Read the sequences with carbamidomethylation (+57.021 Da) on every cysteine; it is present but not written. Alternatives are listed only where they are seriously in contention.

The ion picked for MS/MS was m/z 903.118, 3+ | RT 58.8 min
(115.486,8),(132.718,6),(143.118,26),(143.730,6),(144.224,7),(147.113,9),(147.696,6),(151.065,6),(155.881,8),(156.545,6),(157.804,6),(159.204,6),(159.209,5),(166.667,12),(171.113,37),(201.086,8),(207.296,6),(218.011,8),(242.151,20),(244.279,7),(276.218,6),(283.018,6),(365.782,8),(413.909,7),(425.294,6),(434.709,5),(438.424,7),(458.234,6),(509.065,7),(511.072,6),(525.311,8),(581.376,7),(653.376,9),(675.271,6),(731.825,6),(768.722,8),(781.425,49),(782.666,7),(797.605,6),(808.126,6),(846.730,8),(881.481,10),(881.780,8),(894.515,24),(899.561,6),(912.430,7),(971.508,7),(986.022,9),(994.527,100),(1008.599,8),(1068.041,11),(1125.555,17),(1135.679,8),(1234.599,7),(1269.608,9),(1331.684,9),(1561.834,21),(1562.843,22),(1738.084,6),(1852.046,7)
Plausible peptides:
#1 AVASEDM(ox)PESLPEAEQLLQQHAGIK 99%
PTMs: oxidation on M7; Elemental formula: C115H187N31O42S; Matched intensity: 56%; Backbone bonds with an ion: 12 of 24; Protein's organism: Homo sapiens; Neutral mass: 2706.332 Da; Order taken from the database: A1-V2, S4-E5, P8-E9, S10-L11, P12-L17, H21-I24
Peak assignments: 147.11 y1 | 525.31 y5 | 653.38 y6 | 781.43 y7 | 894.52 y8 | 1561.83 y14 | 881.48 y16^2 | 994.53 y18^2 | 1068.04 y19^2 | 1125.56 y20^2 | 171.11 b2 | 242.15 b3 | 986.02 y18-NH3^2 | 143.12 a2 | 881.78 precursor-CH4SO^3 | 201.09 internal EA | 1562.84 y14+i

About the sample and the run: Sample origin: Homo sapiens. Sample conditions: clinical group: histologically normal; time: adult; material: kidney; extract: basic reversed-phase peptide fractionation; method: basic reversed-phase fractionation, LTQ Orbitrap Velos; fraction: 08. The protease here was trypsin. Fragmentation technique: HCD.